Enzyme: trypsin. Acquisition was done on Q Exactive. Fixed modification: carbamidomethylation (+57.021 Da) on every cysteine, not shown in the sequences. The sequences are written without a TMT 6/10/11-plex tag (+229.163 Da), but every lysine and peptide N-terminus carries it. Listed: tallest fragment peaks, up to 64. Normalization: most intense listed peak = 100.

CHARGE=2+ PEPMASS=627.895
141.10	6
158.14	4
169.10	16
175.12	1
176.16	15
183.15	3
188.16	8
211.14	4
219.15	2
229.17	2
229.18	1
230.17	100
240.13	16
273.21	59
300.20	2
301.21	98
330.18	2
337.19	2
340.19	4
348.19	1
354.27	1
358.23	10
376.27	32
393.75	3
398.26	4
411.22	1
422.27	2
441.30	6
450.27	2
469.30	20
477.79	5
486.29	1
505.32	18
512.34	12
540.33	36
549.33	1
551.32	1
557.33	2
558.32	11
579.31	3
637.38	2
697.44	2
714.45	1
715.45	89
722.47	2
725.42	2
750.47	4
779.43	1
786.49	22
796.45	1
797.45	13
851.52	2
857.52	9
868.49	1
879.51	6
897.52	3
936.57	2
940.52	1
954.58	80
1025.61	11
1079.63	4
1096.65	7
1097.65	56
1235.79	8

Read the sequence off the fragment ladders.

Given a precursor m/z of 627.895 and a charge of 2+, the neutral mass equals 1253.775 Da.

y ladder, starting at 19.018 for water plus a proton, read from the C-terminus:
y1 376.27: +357.25 = K(+229.16)
y2 505.32: +129.05 = E
y4 715.45: +210.13 = perhaps L/I + P (order unknown)
y5 786.49: +71.04 = A
y6 857.52: +71.03 = A
y7 954.58: +97.06 = P
What remains between the final y ion and the whole peptide (MH+)? 300.20 = A with the terminal +229.16

b ladder, starting at 1.007 for a proton, read from the N-terminus:
b1 301.21: +300.20 = A with the terminal +229.16
b2 398.26: +97.05 = P
b3 469.30: +71.04 = A
b4 540.33: +71.03 = A
b5 637.38: +97.05 = P
b6 750.47: +113.09 = L/I
b7 879.51: +129.04 = E
Interval from the last b ion to the full peptide (MH+ less H2O): 357.26 = K(+229.16)

The matched peptide is APAAPLEK, calculated mass 1253.775 Da. The steps do not tell L from I, so the letters chosen there are not shown by the ladders.

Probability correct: 99%
Peak identities: int(PA-CO) 141.10, int(PA) 169.10, int(PL-CO) 183.15, int(PL) 211.14, intact tag 230.17, int(PAA) 240.13, a1+ 273.21, b1+ 301.21, int(PAAP) 337.19, int(PLE) 340.19, y4++ 358.23, y1+ 376.27, y5++ 393.75, b2+ 398.26, int(APLE) 411.22, a3+ 441.30, int(PAAPL) 450.27, b3+ 469.30, y7++ 477.79, y2+ 505.32, a4+ 512.34, b4+ 540.33, int(PAAPLE) 579.31, b5+ 637.38, y4-H2O+ 697.44, y4+ 715.45, a6+ 722.47, b6+ 750.47, y5+ 786.49, a7+ 851.52, y6+ 857.52, b7+ 879.51, y7-H2O+ 936.57, y7+ 954.58